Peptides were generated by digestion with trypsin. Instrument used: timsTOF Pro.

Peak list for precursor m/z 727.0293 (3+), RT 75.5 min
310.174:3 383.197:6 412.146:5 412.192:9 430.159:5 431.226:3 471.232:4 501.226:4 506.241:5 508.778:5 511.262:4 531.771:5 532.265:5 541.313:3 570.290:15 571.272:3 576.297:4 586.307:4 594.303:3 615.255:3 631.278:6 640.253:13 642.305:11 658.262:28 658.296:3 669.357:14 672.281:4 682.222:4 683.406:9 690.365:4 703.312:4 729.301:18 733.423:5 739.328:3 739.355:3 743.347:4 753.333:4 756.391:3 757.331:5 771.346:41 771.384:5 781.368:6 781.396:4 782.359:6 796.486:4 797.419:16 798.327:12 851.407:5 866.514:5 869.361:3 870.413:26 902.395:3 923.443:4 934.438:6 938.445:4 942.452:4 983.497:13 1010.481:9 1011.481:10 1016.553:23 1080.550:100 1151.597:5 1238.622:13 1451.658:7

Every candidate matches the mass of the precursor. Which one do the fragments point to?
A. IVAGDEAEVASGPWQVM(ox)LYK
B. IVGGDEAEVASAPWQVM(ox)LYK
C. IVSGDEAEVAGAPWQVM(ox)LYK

B, namely IVGGDEAEVASAPWQVM(ox)LYK. Match counts for b and y ions: 6 for A, 13 for B and 8 for C.

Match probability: 0.99
Ions assigned: y2 +YK 310.17; y4 +M(ox)L 570.29; y5 +V 669.36; y6 +Q 797.42; y7 +W 983.50; y8 +P 1080.55; y9 +A 1151.60; y9++ 576.30; y10 +S 1238.62; b6 571.27; b7 +A 642.31; b8 +E 771.35; b9 +V 870.41; y6-CH4SO 733.42; y8-CH4SO 1016.55; y8-NH3++ 532.27; b8-H2O 753.33; b10-H2O 923.44; b11-H2O 1010.48; internal PWQV 511.26; internal PWQVM(ox) 658.30; internal PWQVM(ox)L 771.38; b11-H2O isotope 1011.48